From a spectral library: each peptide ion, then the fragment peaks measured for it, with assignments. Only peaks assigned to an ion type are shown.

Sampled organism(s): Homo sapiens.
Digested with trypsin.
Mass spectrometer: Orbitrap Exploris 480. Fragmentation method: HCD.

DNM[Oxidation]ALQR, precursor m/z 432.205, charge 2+
175.118=100 (y1), 230.077=25 (b2), 303.178=58 (y2), 416.261=82 (y3), 487.298=95 (y4), 570.337=35 (y5-64), 634.334=30 (y5)
Confidence: high

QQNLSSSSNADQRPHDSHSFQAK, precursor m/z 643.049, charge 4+
129.102=26 (y1-18), 147.077=22 (int. SS-28), 147.113=27 (y1), 175.071=28 (int. SS), 200.139=49 (y2-18), 218.150=17 (y2), 228.134=17 (int. NL), 239.114=23 (b2-18),
240.098=51 (b2-17), 257.124=21 (b2), 346.208=13 (y3), 354.141=100 (b3-17), 402.705=21 (y7^2), 467.226=16 (b4-17), 479.904=31 (y12^3), 553.272=15 (b5-18),
580.315=26 (y5), 638.797=46 (prec-17^4), 695.985=39 (y19^3), 710.844=22 (y12-17^2), 719.354=54 (y12^2), 776.867=42 (y13^2), 804.404=28 (y7), 812.385=55 (y14^2),
869.403=41 (y15^2), 874.888=24 (b16-17^2), 912.921=42 (y16^2), 956.437=37 (y17^2), 999.954=30 (y18^2), 1043.470=42 (y19^2)
Confidence: high

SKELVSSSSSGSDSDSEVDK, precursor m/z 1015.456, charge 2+
129.102=56 (y1-18), 130.086=7 (y1-17), 147.113=17 (y1), 198.124=11 (b2-18), 215.139=7 (int. EL-28), 216.134=42 (b2), 243.134=17 (int. EL), 262.140=30 (y2),
327.166=21 (b3-18), 342.202=9 (int. ELV), 345.177=39 (b3), 361.209=15 (y3), 430.267=10 (a4), 458.261=39 (b4), 470.296=8 (int. KELV), 490.250=6 (y4),
529.335=17 (a5), 557.330=39 (b5), 577.283=33 (y5), 644.361=12 (b6), 692.311=7 (y6), 779.341=28 (y7), 894.366=7 (y8), 981.403=9 (y9),
1038.422=22 (y10), 1125.454=17 (y11), 1212.484=25 (y12), 1251.572=6 (b13), 1299.520=29 (y13), 1386.551=33 (y14), 1455.575=11 (y15-18), 1473.583=100 (y15),
1572.651=32 (y16), 1685.735=11 (y17), 1814.782=7 (y18)
Confidence: high